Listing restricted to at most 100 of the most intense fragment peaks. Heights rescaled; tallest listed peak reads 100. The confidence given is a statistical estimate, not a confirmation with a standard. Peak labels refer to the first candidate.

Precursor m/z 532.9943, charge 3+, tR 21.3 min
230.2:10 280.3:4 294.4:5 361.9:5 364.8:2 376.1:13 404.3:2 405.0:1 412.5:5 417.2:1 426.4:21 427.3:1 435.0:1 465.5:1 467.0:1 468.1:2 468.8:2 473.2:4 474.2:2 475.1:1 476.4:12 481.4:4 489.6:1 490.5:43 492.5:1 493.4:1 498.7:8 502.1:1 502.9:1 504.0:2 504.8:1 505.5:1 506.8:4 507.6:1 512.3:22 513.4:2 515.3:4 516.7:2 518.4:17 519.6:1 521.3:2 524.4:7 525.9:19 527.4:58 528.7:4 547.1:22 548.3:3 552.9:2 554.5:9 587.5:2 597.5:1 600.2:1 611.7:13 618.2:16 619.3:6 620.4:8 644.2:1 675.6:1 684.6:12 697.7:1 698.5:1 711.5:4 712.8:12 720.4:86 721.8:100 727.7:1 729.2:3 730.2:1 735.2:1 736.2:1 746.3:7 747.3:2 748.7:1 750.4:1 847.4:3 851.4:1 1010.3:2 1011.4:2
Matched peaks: 376.1 -> y(1), 547.1 -> y(3), 618.2 -> y(4), 746.3 -> y(5), 847.4 -> y(6), 426.4 -> b(3)(2+), 490.5 -> b(4)(2+), 525.9 -> b(5)(2+), 554.5 -> b(6)(2+), 611.7 -> b(7)(2+), 473.2 -> y(2)-NH3, 516.7 -> b(5)-H2O(2+), 548.3 -> y(3) iso1, 619.3 -> y(4) iso1, 747.3 -> y(5) iso1
Proposed peptide: (tmt)-K(tmt)YTQAGNK(tmt) [near certain]
PTMs: a TMT 6/10/11-plex tag on the N-terminus, a TMT 6/10/11-plex tag on K1 and a TMT 6/10/11-plex tag on K8
Chemical formula: C63[13C]12H124N15[15N]3O19
Monoisotopic mass: 1595.9604 Da
Explained intensity: 29%
Backbone bonds with an ion: 6 of 7
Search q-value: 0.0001
Neutral mass: 1595.961 Da
Order taken from the database: K1-Y2

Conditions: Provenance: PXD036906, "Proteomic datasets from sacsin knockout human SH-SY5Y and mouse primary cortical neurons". The origin of the sample is Mus musculus. Cleaved with trypsin. Fragment ions were generated by CID. The fragment scans are low resolution (about ±0.5 m/z).